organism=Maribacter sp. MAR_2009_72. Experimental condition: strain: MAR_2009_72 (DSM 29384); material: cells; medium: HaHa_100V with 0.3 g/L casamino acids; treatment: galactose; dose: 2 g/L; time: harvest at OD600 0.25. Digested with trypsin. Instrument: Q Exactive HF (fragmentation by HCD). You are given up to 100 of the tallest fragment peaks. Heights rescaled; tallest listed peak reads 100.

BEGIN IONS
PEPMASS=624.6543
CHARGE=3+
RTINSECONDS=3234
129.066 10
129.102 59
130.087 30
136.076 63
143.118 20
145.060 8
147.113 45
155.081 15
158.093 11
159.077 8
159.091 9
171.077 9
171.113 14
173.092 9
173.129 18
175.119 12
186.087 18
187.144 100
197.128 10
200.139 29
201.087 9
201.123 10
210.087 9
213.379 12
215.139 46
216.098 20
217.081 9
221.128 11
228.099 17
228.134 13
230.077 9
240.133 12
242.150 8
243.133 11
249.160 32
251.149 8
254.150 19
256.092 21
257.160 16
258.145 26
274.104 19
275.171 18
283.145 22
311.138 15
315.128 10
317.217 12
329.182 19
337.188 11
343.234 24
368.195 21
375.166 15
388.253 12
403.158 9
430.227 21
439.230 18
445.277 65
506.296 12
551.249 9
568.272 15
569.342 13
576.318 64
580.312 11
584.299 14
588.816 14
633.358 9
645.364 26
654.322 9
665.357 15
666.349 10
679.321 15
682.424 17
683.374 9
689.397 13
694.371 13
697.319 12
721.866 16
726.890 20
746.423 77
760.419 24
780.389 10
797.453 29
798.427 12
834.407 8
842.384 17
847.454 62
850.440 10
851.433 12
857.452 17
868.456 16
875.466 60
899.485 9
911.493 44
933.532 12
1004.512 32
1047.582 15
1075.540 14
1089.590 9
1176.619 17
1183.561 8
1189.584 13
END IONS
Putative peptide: TLNTPGVNAEEGLMGLQK
ID confidence: 99%
Also possible: none in contention
Formula: C79H134N22O28S; Share of listed intensity explained: 57%; Backbone bonds with an ion: 15 of 17; Precursor neutral mass: 1870.941 Da
Peak annotations: 129.102 [y1-H2O], 130.087 [y1-NH3], 143.118 [int GL-CO], 147.113 [y1], 155.081 [int PG], 158.093 [int NA-CO], 171.113 [int GL], 173.092 [int AE-CO], 186.087 [int NA], 187.144 [a2], 197.128 [b2-H2O], 200.139 [int LN-CO], 201.087 [int AE], 215.139 [b2], 216.098 [int NT], 228.134 [int LN], 242.150 [int LQ], 254.150 [int PGV], 257.160 [y2-H2O], 258.145 [y2-NH3], 275.171 [y2], 315.128 [int NAE], 329.182 [b3], 368.195 [int PGVN], 388.253 [y3], 430.227 [b4], 439.230 [int PGVNA], 445.277 [y4], 568.272 [int PGVNAE], 576.318 [y5], 584.299 [b6], 665.357 [b7-H2O], 666.349 [b7-NH3], 683.374 [b7], 689.397 [y6], 721.866 [y14²⁺], 746.423 [y7], 780.389 [b8-NH3], 850.440 [b9-H2O], 851.433 [b9-NH3], 857.452 [y8-H2O], 868.456 [b9], 875.466 [y8], 1004.512 [y9], 1075.540 [y10], 1183.561 [b12], 1189.584 [y11]